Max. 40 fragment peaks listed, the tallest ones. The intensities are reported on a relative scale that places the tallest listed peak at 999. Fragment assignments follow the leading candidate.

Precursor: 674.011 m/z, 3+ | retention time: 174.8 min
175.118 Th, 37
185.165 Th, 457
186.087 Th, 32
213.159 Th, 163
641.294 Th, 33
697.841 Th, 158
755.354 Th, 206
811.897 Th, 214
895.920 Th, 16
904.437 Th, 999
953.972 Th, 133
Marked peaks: 175.12 (y1 +R); 641.29 (y10(2+)); 697.84 (y11(2+) +L); 755.35 (y12(2+) +D); 811.90 (y13(2+) +L); 904.44 (y15(2+) +GQ); 953.97 (y16(2+) +V); 213.16 (b2 +IV); 895.92 (y15-NH3(2+)); 185.17 (a2); 186.09 (internal-GQ)
Top candidate: IVGQLDLTTEEMREVMR
Chance of being right: 90%
Not ruled out: none
Modified residues: none
Molecular formula: C84H146N24O29S2
Share of listed intensity explained: 100%
Backbone bonds with an ion: 7 of 16
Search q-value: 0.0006
Protein: Anthranilate phosphoribosyltransferase (trpD, Q88QR7)
Protein positions: 10-26
Measured neutral mass: 2019.011 Da
Residues the ladder does not order: G3-Q4, T8-M16

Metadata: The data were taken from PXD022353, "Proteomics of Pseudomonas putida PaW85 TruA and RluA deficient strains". Derived from Pseudomonas putida KT2440. Sample conditions: strain: PaW85 (KT2440 isogenic); material: whole cells; genotype: rluA deletion; medium: M9 glucose + casamino acids; time: mid-log phase. Peptides were produced with trypsin as the protease. Spectrometer: LTQ Orbitrap XL.